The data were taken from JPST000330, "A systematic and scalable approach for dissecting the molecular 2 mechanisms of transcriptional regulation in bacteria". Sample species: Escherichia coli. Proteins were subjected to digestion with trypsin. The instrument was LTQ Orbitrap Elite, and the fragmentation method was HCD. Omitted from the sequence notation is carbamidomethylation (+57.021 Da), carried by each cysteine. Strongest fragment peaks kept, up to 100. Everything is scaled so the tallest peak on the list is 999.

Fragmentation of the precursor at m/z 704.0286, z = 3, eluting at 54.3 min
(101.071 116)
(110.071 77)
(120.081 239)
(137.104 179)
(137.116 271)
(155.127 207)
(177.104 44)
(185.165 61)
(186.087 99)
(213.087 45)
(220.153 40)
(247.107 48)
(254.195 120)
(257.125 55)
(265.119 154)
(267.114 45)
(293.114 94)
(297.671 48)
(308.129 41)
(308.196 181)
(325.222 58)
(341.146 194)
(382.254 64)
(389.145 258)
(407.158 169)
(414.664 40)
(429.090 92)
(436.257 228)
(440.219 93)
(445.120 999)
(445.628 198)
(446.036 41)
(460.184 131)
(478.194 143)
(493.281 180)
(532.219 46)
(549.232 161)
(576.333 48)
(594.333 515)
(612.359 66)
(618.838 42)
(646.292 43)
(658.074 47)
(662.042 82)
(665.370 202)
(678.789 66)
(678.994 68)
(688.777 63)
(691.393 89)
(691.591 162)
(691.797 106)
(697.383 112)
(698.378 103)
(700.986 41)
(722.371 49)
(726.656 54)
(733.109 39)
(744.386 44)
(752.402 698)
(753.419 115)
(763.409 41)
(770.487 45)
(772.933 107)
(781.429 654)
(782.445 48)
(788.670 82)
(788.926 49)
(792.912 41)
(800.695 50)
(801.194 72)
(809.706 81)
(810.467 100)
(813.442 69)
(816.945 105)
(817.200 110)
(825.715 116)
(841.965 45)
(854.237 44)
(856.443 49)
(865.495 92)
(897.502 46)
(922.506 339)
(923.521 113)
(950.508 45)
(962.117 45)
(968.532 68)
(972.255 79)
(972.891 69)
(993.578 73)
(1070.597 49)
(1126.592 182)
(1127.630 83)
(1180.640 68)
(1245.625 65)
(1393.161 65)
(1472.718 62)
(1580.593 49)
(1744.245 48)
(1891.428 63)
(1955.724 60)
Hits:
  EYNAAPPLQGFGISAPDQVK(+8.01) [99%]
Calculated mass: 2109.0622 Da | Error: +0.8 ppm | Explained intensity: 48% | Bond coverage: 13 of 19 | Protein: Tryptophan synthase alpha chain (trpA, Q8X7B5) | Precursor neutral mass: 2109.064 Da
Ions assigned: 101.071 (Imm-Q), 120.081 (Imm-F), 137.116 (y1-H2O), 155.127 (y1), 254.195 (y2), 257.125 (internal NAA), 265.119 (a2), 293.114 (b2), 297.671 (y5 2+), 308.196 (internal PPL), 341.146 (internal PDQ), 382.254 (y3), 389.145 (b3-H2O), 407.158 (b3), 436.257 (internal PPLQ), 460.184 (b4-H2O), 478.194 (b4), 549.232 (b5), 594.333 (y5), 665.370 (y6), 752.402 (y7), 781.429 (y15 2+), 816.945 (y16 2+), 865.495 (y8), 922.506 (y9), 1126.592 (y11)